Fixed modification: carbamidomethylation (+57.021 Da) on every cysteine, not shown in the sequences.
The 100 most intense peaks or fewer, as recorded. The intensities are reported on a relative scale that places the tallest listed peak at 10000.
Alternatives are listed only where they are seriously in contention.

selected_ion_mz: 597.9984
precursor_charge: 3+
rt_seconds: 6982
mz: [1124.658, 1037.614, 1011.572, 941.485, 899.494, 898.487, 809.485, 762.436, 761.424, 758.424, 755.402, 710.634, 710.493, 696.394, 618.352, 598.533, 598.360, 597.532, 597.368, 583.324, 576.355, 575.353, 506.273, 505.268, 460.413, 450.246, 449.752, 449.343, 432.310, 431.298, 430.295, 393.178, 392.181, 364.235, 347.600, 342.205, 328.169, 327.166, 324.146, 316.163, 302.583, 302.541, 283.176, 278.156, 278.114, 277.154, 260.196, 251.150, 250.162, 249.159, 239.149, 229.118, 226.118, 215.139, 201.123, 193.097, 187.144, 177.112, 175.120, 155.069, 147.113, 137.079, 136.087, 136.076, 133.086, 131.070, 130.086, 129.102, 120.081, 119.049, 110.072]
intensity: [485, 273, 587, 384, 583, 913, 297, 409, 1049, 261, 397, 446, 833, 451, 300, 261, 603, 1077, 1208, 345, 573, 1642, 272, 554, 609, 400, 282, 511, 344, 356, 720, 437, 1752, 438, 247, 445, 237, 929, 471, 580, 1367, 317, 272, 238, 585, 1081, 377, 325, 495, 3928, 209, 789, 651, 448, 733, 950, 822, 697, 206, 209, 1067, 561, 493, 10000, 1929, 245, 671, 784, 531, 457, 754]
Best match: YLDLYLIHWPFALK (prob. 99%)
PTMs: none
Theoretical neutral mass: 1790.9760 Da
Share of listed intensity explained: 59%
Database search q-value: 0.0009
Source protein: NADP-dependent oxidoreductase domain-containing protein (GEV33_014433, A0A8J6L751)
Protein positions: 106-119
What each peak is: 147.11 -> y1, 260.20 -> y2, 575.35 -> y5, 761.42 -> y6, 898.49 -> y7, 449.75 -> y7^2+, 1011.57 -> y8, 1124.66 -> y9, 758.42 -> y12^2+, 277.15 -> b2, 392.18 -> b3, 505.27 -> b4, 129.10 -> y1-18, 130.09 -> y1-17, 249.16 -> a2, 201.12 -> int(LD-28), 229.12 -> int(LD), 251.15 -> int(IH), 316.16 -> int(PFA), 324.15 -> int(HW), 364.24 -> int(LIH), 110.07 -> H immonium, 120.08 -> F immonium, 136.08 -> Y immonium, 137.08 -> Y immonium isotope, 250.16 -> a2 isotope, 278.16 -> b2 isotope, 506.27 -> b4 isotope, 576.36 -> y5 isotope, 899.49 -> y7 isotope

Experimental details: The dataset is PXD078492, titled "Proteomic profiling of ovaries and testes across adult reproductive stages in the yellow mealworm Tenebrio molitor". The biological source of the sample is Tenebrio molitor. Sample details: material: ovary; time: 1 days post-eclosion. The peptides come from proteins digested with trypsin. Mass spectrometer Q Exactive HF, fragmentation HCD.